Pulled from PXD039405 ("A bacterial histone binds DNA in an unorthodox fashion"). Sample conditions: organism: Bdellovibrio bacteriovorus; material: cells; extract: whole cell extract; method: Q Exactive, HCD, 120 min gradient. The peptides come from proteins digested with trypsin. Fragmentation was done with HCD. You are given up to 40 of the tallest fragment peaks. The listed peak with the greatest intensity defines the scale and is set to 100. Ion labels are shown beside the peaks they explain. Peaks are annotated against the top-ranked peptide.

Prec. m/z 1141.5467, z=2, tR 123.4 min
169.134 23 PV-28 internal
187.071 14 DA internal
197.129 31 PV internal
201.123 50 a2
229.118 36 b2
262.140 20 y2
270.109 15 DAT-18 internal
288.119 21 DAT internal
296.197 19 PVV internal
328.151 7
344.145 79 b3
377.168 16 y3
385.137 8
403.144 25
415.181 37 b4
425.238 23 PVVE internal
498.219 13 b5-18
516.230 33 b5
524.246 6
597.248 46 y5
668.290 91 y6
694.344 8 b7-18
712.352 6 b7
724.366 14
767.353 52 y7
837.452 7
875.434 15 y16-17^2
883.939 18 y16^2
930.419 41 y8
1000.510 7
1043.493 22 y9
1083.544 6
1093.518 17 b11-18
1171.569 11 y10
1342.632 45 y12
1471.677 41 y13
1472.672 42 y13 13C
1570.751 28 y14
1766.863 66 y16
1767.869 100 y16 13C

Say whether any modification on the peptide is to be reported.
No, there is none to report.

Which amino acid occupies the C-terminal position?
That is lysine (K).

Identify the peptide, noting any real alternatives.
#1 DIDATPVVEGNQLYVAGYDDK (confidence 99%)

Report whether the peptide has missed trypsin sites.
No.

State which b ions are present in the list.
b2, b3, b4, b5 and b7.

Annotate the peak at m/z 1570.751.
At m/z 1570.751 the ion is y14, which denotes the last 14 residues (VEGNQLYVAGYDDK), charge 1+.